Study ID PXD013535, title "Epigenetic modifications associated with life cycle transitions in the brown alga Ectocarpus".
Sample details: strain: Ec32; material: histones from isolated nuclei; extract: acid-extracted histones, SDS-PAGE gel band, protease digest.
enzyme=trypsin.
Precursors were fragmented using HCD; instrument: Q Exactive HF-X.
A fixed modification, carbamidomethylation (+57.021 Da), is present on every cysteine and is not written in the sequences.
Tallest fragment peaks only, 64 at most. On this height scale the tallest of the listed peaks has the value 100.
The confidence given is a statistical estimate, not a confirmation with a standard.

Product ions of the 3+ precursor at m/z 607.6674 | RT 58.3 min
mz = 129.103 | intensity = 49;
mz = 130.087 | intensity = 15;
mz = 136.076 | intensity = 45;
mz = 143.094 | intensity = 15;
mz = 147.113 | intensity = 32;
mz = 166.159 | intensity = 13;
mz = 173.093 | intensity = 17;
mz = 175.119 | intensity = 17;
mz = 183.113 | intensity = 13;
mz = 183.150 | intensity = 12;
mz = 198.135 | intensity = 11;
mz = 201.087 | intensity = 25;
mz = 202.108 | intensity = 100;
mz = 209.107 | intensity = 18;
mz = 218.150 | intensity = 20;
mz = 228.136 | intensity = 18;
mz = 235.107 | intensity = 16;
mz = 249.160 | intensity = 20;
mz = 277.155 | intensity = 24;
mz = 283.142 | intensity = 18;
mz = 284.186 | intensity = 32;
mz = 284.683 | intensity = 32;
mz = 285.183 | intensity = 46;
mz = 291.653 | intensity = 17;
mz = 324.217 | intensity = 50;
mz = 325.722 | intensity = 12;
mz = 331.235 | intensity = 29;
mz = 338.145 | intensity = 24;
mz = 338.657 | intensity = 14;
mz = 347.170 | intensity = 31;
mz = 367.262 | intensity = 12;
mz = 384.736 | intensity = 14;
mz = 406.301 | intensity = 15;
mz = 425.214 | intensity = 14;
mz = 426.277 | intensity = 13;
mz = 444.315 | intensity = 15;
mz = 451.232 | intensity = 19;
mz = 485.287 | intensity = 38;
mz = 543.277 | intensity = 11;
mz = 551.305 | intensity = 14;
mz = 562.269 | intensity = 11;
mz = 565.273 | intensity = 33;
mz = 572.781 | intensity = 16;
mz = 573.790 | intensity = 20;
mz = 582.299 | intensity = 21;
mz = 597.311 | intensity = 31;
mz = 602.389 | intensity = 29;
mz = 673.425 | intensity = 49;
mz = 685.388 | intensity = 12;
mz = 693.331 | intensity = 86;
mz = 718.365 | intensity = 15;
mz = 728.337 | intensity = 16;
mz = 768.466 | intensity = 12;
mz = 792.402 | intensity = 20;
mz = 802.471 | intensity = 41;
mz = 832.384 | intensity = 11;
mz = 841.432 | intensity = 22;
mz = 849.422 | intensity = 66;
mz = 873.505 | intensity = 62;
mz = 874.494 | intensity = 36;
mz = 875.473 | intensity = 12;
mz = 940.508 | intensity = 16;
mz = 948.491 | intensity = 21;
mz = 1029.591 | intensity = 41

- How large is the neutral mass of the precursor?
  In daltons, 1819.980, from (m/z − 1.00728) × 3.

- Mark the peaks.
  129.103 = y_1-18 | 130.087 = y_1-17 | 147.113 = y_1 | 173.093 = internal AE-28 | 201.087 = internal AE | 209.107 = b_2 | 218.150 = y_2 | 228.136 = internal IN | 283.142 = b_5^2 | 331.235 = y_3 | 338.145 = b_3 | 338.657 = b_6-17^2 | 347.170 = b_6^2 | 425.214 = b_8^2 | 444.315 = y_4 | 451.232 = b_4 | 565.273 = b_5 | 602.389 = y_6 | 673.425 = y_7 | 693.331 = b_6 | 792.402 = b_7 | 802.471 = y_8 | 849.422 = b_8 | 873.505 = y_9 | 875.473 = y_17^2 | 948.491 = b_9 | 1029.591 = y_11

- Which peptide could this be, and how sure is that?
  AHEINQVGVAEASAILAK
Estimated confidence: 99%

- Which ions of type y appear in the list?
  y1, y2, y3, y4, y6, y7, y8, y9, y11 and y17.

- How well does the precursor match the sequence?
  The calculated value is m/z 607.6670, and the resulting error is +0.6 ppm.

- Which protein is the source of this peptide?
  Band 7 domain-containing protein (Esi_0045_0066, D7G1I4), residues 323 to 340.